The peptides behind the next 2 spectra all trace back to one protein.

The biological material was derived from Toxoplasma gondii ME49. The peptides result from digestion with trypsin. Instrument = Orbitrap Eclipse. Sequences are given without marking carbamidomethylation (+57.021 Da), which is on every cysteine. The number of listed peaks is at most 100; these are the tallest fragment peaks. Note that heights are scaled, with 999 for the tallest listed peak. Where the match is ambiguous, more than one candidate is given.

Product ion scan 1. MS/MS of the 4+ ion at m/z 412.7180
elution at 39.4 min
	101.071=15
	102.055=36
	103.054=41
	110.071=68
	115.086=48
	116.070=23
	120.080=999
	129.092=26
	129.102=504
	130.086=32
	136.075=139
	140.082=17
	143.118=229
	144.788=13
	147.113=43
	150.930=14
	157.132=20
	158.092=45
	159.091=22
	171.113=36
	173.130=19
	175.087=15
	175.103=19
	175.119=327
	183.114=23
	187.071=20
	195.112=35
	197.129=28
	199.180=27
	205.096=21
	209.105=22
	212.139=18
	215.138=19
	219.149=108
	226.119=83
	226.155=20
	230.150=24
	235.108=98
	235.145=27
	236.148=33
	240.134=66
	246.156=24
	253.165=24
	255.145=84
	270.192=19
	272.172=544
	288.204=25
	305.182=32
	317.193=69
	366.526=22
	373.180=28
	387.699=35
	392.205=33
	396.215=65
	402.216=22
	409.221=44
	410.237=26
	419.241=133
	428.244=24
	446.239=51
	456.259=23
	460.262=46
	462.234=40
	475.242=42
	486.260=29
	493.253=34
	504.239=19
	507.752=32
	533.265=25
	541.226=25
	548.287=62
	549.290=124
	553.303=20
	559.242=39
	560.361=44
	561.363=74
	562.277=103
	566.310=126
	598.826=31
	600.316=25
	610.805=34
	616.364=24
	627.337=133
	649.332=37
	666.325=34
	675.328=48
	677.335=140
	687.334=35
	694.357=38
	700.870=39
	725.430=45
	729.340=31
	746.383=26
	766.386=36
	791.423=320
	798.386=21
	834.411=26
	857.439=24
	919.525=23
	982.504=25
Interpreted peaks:
101.071	imm Q
102.055	imm E
120.080	imm F
143.118	a2
158.092	y1-NH3
171.113	b2
175.119	y1
187.071	internal-GE
226.119	internal-PQ
226.155	internal-KP
255.145	y2-NH3
272.172	y2
387.699	y6-NH3++
396.215	y6++
402.216	y3-NH3
410.237	b4-H2O
419.241	y3
460.262	y7++
486.260	internal-LKED
493.253	y12+++
533.265	b10-NH3++
566.310	y4
610.805	y10++
666.325	y11-H2O++
675.328	y11++
677.335	y5-NH3
729.340	b7
791.423	y6
857.439	b8
919.525	y7
Suggested sequence: GLKEDGEKPQFFPR (99%)

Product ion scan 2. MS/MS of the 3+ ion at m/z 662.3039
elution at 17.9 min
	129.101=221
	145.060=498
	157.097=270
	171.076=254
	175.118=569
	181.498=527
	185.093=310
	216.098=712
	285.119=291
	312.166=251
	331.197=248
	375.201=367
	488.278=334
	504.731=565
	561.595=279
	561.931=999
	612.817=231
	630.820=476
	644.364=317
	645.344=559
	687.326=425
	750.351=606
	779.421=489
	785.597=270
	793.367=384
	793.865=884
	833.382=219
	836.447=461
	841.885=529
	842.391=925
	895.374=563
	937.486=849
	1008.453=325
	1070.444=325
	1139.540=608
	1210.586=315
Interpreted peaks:
145.060	b2
157.097	internal-SP-CO
175.118	y1
185.093	internal-SP
216.098	b3
285.119	b4-H2O
375.201	y3
488.278	y4
779.421	y7
793.367	y17++
833.382	y18-NH3++
836.447	y8
841.885	y18++
842.391	y18++ iso1
937.486	y9
1139.540	y11
1210.586	y12
Suggested sequence: SGASPSGGSSASDTGPGHLAER (99%)

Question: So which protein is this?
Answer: Uncharacterized protein (TGME49_229790, S8F059).

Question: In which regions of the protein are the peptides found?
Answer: SGASPSGGSSASDTGPGHLAER (191-212), GLKEDGEKPQFFPR (599-612).

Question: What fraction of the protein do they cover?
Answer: Of the 1090 residues in the protein, the peptides cover 36, or 3%.